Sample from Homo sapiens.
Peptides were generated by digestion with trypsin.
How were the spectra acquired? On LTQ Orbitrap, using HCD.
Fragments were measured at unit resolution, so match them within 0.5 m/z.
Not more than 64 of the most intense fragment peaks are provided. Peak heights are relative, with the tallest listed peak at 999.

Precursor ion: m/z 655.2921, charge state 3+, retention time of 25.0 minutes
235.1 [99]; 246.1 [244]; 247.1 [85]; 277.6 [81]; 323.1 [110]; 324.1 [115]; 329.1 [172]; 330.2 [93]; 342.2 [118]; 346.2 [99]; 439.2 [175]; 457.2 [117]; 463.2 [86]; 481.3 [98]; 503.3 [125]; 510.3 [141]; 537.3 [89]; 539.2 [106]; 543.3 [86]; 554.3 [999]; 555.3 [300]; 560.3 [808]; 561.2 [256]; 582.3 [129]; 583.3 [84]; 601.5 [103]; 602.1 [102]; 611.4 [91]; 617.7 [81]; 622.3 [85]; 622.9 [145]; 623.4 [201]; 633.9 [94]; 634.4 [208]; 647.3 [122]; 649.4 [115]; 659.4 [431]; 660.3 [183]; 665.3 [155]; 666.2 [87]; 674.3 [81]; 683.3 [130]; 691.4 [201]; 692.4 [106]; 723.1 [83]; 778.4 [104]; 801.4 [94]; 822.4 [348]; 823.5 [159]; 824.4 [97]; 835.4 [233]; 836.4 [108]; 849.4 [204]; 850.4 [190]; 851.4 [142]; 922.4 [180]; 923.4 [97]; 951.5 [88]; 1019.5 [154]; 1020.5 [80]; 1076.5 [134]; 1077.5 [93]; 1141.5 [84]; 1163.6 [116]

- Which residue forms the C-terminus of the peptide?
  Arginine [R].

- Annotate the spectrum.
  554.3 -> y5 | 555.3 -> y5 M+1 | 835.4 -> y8 | 691.4 -> y6 | 922.4 -> y9 | 439.2 -> b4 or y4-H2O | 329.1 -> y3 | 1019.5 -> y10 | 510.3 -> y10++ | 1076.5 -> y11 | 582.3 -> y12++ | 457.2 -> y4 | 1163.6 -> y12 | 649.4 -> parent-H2O+++ | 324.1 -> b3 | 836.4 -> y8 M+1 | 539.2 -> y11++ | 692.4 -> y6 M+1 | 778.4 -> y7 | 346.2 -> y6++ | 923.4 -> y9 M+1 | 801.4 -> b7 | 1077.5 -> y11 M+1 | 537.3 -> y5-NH3 | 674.3 -> y6-NH3 | 1020.5 -> y10 M+1

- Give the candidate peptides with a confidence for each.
  PPEDM(ox)SQSGPSGSHPQGPR
Probability: 0.99

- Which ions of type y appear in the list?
  y3, y4, y5, y6, y7, y8, y9, y10, y11 and y12.

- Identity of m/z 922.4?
  What appears at m/z 922.4 is y9, namely the last 9 residues (SGSHPQGPR), charge 1+.

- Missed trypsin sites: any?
  Count: 0.

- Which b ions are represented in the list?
  b3 and b7.